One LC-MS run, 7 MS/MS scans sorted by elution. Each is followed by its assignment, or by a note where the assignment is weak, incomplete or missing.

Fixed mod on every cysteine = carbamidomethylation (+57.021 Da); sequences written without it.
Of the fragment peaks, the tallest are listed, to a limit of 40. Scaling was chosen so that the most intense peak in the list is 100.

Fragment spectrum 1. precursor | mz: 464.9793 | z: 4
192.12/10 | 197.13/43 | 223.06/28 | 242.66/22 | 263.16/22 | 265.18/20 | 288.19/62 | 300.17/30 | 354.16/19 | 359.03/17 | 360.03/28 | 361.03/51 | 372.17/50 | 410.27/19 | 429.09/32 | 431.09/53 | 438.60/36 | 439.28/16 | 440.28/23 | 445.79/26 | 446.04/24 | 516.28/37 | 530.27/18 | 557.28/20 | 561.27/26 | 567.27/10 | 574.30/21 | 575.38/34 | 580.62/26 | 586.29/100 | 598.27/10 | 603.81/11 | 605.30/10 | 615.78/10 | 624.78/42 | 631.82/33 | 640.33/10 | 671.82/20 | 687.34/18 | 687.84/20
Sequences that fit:
* HEE(me)APGHRPTTNPNASK, 0.15
* HE(me)EAPGHRPTTNPNASK, 0.15
The site of the modification is ambiguous.
Fragment assignments for the first candidate:
  516.28 y_5
  605.30 b_11-H2O^2+
  631.82 y_12-NH3^2+
  640.33 y_12^2+

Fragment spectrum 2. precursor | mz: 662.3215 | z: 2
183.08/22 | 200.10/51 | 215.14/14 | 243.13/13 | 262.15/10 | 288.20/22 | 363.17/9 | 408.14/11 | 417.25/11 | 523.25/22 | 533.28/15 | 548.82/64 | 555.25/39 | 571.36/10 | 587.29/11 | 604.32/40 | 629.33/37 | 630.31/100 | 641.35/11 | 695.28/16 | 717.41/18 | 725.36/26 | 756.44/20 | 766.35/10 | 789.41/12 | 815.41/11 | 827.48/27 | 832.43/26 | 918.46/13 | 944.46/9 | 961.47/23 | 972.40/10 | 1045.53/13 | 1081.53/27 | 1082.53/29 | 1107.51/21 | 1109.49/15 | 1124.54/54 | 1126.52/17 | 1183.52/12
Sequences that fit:
* AQYEDIANR(cit)SR, 0.90
Fragment assignments:
  183.08 b_2-NH3
  200.10 b_2
  262.15 y_2
  363.17 b_3
  408.14 int. YED
  533.28 y_4
  587.29 y_5-NH3
  604.32 y_5
  717.41 y_6
  815.41 y_7-NH3
  832.43 y_7
  944.46 y_8-NH3
  961.47 y_8
  1107.51 y_9-NH3
  1124.54 y_9

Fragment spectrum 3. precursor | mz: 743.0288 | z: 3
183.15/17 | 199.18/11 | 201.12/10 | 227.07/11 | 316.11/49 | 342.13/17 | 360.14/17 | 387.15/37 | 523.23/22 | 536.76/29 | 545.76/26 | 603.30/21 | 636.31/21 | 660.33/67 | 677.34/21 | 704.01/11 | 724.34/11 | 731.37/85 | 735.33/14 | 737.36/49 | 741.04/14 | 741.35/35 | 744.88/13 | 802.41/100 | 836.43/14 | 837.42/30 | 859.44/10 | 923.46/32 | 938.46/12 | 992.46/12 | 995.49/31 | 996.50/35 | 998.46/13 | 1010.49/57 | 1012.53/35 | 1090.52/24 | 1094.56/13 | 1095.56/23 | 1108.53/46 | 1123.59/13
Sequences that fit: no reliable match

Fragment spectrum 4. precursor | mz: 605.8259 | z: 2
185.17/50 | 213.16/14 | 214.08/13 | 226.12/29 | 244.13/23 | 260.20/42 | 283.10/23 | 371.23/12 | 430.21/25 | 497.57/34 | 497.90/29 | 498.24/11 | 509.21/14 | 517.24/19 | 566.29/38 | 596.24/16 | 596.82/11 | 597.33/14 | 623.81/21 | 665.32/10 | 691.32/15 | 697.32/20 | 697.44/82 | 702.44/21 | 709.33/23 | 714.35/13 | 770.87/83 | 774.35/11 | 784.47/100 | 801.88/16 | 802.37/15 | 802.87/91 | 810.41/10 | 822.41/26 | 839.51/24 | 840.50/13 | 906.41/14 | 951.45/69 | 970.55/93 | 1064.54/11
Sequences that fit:
* (fo)-GQSAHSLLEIK, 0.65
* GQS(fo)AHSLLEIK, 0.10
The site of the modification is ambiguous.
Fragment assignments for the first candidate:
  214.08 b_2
  260.20 y_2
  283.10 b_3-H2O
  371.23 y_3-H2O
  509.21 b_5
  596.24 b_6
  596.82 precursor-H2O^2+
  597.33 precursor-H2O^2+ iso1
  691.32 b_7-H2O
  702.44 y_6
  709.33 b_7
  822.41 b_8
  951.45 b_9
  1064.54 b_10

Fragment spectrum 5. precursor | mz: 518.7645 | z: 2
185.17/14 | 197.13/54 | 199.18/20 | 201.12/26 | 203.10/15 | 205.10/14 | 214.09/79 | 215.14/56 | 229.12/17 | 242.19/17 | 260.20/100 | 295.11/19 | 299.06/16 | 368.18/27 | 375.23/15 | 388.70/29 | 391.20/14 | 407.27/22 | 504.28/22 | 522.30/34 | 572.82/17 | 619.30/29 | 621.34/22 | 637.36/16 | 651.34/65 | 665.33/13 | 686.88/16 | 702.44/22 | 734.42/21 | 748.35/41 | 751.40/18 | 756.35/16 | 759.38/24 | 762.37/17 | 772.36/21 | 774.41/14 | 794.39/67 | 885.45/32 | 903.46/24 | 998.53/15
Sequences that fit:
* ELE(me)EDFIK, 0.85
* E(me)LEEDFIK, 0.05
The site of the modification is ambiguous.
Protein: Coactosin-like protein (COTL1, Q14019)
Location: 119-126
Fragment assignments for the first candidate:
  215.14 a_2
  242.19 y_2-H2O
  260.20 y_2
  368.18 b_3-H2O
  388.70 y_6-H2O^2+
  407.27 y_3
  504.28 y_4-H2O
  522.30 y_4
  651.34 y_5
  794.39 y_6

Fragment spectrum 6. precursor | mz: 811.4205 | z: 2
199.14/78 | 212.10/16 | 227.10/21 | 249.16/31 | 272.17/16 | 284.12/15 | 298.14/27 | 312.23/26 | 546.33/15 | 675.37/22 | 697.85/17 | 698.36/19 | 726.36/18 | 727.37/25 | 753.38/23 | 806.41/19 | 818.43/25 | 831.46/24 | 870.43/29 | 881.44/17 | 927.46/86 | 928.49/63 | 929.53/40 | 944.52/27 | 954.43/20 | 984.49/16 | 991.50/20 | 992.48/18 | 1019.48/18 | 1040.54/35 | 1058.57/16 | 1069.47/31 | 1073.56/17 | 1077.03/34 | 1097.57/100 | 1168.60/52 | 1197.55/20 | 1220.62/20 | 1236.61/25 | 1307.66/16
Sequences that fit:
* LGGPEAGLGE(me)YLFER, 0.85
Protein: Ferritin light chain (FTL, P02792)
Location: 155-169
Fragment assignments:
  212.10 int. GGP
  284.12 int. GPE
  298.14 int. PEA
  697.85 y_12^2+
  698.36 y_12^2+ iso1
  726.36 y_13^2+
  727.37 y_5
  870.43 y_6
  927.46 y_7
  1040.54 y_8
  1097.57 y_9
  1168.60 y_10

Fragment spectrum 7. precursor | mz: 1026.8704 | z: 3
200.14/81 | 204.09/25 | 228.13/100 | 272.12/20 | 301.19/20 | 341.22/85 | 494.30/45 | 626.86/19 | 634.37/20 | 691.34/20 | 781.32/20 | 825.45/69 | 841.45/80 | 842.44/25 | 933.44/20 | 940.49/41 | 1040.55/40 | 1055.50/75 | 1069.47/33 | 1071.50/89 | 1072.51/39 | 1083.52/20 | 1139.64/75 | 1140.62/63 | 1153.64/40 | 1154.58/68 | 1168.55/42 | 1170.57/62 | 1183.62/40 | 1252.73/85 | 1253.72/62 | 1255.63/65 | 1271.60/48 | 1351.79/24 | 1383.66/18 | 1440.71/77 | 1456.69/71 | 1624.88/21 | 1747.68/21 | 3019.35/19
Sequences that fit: unassigned

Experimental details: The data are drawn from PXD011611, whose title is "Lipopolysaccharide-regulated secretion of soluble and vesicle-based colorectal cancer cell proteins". This one is from Homo sapiens. The sample: health: colorectal cancer. Digestion protease: trypsin. Measured on Q Exactive (HCD).